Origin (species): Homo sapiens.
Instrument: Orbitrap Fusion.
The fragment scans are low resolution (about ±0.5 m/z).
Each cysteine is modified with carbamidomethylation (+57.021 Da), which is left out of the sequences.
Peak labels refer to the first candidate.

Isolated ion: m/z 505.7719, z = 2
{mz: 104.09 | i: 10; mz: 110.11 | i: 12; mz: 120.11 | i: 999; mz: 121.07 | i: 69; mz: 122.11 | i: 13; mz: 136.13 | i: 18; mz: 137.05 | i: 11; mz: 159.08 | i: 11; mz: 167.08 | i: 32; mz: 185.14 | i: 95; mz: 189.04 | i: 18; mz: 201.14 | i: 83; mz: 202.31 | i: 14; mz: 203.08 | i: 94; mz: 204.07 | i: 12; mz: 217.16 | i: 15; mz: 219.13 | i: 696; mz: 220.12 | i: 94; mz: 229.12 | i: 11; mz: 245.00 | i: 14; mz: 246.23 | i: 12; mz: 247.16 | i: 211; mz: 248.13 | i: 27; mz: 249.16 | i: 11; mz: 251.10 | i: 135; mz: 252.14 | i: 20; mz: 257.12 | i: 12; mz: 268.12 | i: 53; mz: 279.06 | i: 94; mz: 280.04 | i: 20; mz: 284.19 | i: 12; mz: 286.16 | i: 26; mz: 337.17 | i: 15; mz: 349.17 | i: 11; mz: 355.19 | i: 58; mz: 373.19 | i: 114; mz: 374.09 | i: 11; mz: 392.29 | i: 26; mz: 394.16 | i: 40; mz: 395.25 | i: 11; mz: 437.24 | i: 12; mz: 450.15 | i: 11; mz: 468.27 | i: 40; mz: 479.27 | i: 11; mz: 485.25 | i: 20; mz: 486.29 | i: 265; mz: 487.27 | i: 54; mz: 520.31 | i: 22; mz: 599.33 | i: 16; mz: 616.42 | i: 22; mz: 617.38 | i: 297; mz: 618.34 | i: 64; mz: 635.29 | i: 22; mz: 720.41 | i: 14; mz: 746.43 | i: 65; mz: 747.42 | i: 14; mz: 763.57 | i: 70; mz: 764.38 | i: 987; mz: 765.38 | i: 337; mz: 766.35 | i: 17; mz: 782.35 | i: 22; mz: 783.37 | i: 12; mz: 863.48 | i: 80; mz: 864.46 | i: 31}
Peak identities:
* 167.08 = y1-H2O+
* 185.14 = y1+
* 219.13 = a2+
* 247.16 = b2+
* 268.12 = y2-H2O+
* 286.16 = y2+
* 355.19 = y3-H2O+
* 373.19 = y3+
* 374.09 = y3+ M+1
* 394.16 = b3+
* 395.25 = b3+ M+1
* 468.27 = y4-H2O+
* 486.29 = y4+
* 487.27 = y4+ M+1
* 617.38 = y5+
* 618.34 = y5+ M+1
* 746.43 = y6-H2O+
* 764.38 = y6+
* 765.38 = y6+ M+1
* 863.48 = y7+
* 864.46 = y7+ M+1
What it could be:
- FVFMLSTR[Label:13C(6)15N(4)] 99%
Mods: a heavy SILAC label on R8
Chemical formula: C41[13C]6H73N7[15N]4O11S
Theoretical neutral mass: 1009.5294 Da
Mass error: -0.2 ppm
Protein: SWI/SNF-related matrix-associated actin-dependent regulator of chromatin subfamily A member 5 (SMARCA5, O60264)
Species: Homo sapiens
Precursor neutral mass: 1009.529 Da
Residues whose order the peaks leave open: none